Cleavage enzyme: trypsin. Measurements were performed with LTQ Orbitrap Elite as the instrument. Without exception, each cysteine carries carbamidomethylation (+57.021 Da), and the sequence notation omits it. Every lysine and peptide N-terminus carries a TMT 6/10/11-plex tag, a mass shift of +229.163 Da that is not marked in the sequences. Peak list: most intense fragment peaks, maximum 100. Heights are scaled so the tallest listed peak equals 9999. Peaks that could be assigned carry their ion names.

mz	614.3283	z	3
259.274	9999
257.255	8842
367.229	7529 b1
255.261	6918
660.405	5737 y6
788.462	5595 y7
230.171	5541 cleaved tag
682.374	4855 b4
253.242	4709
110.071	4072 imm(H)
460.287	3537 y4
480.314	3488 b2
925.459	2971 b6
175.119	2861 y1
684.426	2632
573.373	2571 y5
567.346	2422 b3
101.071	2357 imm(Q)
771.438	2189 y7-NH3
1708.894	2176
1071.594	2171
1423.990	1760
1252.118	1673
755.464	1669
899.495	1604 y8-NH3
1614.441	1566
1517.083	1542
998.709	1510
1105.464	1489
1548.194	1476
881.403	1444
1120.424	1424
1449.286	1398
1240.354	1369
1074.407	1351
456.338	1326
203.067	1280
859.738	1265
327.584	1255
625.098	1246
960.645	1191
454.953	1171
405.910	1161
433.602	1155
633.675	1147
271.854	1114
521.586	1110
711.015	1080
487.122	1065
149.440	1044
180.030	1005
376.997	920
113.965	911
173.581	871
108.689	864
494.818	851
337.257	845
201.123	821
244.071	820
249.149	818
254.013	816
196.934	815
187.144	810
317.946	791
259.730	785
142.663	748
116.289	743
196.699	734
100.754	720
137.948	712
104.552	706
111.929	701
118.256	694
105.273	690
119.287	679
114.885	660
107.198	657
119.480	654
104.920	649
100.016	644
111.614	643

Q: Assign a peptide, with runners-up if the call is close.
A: HLSDQDQQSIATIR
Probability correct: 99%

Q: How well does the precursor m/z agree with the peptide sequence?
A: The theoretical value, m/z 614.3287, yields a relative error of -0.6 ppm.

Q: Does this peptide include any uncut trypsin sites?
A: Zero missed sites.

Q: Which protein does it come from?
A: Nesprin-1 (MGAL_10B084131, A0A8B6BKF2), residues 1911 to 1924 (not unique: other genes encoding it, 1).

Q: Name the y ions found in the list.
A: y1, y4, y5, y6 and y7.